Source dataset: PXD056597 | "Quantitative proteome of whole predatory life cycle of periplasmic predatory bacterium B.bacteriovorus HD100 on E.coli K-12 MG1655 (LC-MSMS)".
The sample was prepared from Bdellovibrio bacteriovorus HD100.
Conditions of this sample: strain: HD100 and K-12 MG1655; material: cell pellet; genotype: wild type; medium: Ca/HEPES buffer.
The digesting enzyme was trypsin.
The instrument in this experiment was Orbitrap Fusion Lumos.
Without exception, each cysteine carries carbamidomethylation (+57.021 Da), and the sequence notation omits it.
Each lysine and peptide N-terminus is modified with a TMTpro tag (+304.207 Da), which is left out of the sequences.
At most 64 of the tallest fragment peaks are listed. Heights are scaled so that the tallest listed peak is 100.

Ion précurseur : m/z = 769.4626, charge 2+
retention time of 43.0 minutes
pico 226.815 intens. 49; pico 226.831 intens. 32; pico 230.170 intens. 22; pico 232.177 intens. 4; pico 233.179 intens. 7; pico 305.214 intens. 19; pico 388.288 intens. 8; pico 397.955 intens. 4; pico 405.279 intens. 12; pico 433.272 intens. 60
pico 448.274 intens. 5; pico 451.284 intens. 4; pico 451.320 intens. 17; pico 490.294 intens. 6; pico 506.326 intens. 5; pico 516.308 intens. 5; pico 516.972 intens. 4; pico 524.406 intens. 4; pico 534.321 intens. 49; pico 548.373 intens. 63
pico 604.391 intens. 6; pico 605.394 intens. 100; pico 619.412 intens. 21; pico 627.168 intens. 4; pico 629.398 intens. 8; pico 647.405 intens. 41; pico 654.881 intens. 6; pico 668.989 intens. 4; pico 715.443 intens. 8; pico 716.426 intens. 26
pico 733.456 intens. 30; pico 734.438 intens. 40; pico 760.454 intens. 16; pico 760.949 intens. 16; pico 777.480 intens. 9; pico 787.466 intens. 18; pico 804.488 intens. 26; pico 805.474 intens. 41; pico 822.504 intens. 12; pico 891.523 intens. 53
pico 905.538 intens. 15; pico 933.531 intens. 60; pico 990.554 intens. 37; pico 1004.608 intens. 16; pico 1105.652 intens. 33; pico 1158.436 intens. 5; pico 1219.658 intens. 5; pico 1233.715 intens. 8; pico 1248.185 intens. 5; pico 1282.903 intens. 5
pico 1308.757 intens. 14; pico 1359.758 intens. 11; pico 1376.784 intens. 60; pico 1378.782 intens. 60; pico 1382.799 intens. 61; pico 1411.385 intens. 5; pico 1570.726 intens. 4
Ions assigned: 451.320 is y1 +K; 548.373 is y2 +P; 605.394 is y3 +G; 733.456 is y4 +Q; 804.488 is y5 +A; 891.523 is y6 +S; 1004.608 is y7 +I; 1105.652 is y8 +T; 433.272 is b1 +Q; 534.321 is b2 +T; 647.405 is b3 +I; 734.438 is b4 +S; 805.474 is b5 +A; 933.531 is b6 +Q; 990.554 is b7 +G; 715.443 is y4-H2O; 516.308 is b2-H2O; 629.398 is b3-H2O; 716.426 is b4-H2O; 787.466 is b5-H2O; 405.279 is a1; 506.326 is a2; 619.412 is a3; 777.480 is a5; 905.538 is a6; 760.454 is precursor-H2O++; 760.949 is precursor-NH3++; 305.214 is cleaved tag
Peptide: QTISAQGPK - confident
Modifications: only the fixed ones
Molecular formula: C55[13C]14H118N14[15N]4O20
Theoretical neutral mass: 1536.9121 Da
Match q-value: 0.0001
Protein match: Uncharacterized protein (Bd0086, Q6MRJ3)
Location: 191-199
Protein's organism: Bdellovibrio bacteriovorus